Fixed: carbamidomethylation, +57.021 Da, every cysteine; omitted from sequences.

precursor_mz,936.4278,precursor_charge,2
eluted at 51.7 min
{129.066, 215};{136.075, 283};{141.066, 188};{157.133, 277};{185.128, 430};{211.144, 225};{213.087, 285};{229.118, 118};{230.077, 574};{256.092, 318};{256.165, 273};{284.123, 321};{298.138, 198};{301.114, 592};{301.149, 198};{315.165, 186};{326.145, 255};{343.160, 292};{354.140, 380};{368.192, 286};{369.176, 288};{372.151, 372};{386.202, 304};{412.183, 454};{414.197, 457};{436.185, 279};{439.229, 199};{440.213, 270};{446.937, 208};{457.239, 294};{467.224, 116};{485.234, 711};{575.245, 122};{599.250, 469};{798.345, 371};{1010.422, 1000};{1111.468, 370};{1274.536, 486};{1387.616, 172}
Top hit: GGDLAAIYTPDAQYCQ[Deamidated]K
Chance of being right: 99%
Monoisotopic mass: 1870.8407 Da
Precursor mass error: +0.2 ppm
Share of listed intensity explained: 67%
Bond coverage: 10 of 16
Species: Mus musculus
Stretches of unproven order: G1-D3, P10-D11, A12-Q13, C15-K17
Ion assignments: immonium Y = 136.075, internal-LA-CO = 157.133, internal-LA = 185.128, internal-PD = 213.087, internal-DL = 229.118, b3 = 230.077, internal-LAA = 256.165, internal-PDA = 284.123, a4 = 315.165, b4 = 343.160, a5 = 386.202, internal-PDAQ = 412.183, b5 = 414.197, y3 = 436.185, a6 = 457.239, b6-H2O = 467.224, b6 = 485.234, internal-PDAQY = 575.245, y4 = 599.250, y6 = 798.345, y8 = 1010.422, y9 = 1111.468, y10 = 1274.536, y11 = 1387.616

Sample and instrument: Source organism: Mus musculus. Sample conditions: strain: CD1; material: plasma; extract: heparin-bound fraction; health: normal pancreas. The proteins were cleaved with trypsin. The peptides were measured on Q Exactive.